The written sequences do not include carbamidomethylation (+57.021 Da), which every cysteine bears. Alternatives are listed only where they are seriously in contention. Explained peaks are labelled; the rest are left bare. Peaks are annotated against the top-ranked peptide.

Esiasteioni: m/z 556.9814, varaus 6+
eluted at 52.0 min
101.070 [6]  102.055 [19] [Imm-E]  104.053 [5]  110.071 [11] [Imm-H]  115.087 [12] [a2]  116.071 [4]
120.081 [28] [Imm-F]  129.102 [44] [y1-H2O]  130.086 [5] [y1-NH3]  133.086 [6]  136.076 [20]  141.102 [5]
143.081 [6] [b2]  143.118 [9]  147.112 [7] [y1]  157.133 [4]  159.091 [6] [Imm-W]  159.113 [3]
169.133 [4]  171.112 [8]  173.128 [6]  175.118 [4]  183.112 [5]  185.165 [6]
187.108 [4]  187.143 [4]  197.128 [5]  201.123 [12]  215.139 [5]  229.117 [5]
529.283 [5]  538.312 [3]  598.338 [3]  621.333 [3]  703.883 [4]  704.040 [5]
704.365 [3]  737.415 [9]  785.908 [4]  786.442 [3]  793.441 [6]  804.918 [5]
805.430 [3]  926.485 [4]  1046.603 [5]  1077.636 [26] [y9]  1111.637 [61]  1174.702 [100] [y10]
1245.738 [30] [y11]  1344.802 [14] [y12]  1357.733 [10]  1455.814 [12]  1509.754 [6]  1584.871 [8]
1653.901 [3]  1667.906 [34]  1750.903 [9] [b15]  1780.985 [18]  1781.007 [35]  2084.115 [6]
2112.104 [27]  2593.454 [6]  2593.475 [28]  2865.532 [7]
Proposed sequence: AAVLWELHKPFTIEDIEVAPPKAHEVRIK
Reliability: highly likely
Other possibilities: n/a
Elemental formula: C156H246N40O41
Monoisotopic mass: 3335.8394 Da
Precursor mass error: +1.6 ppm
Matched intensity: 41%
Protein: Alcohol dehydrogenase 1 (Adh1, P00329)
Species: Mus musculus
Observed mass: 3335.845 Da
Residues whose order the peaks leave open: V3-D15, I16-E17, P21-I28

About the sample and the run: The sample originates from Mus musculus. Cleavage enzyme: trypsin. Note that the instrument was Q Exactive.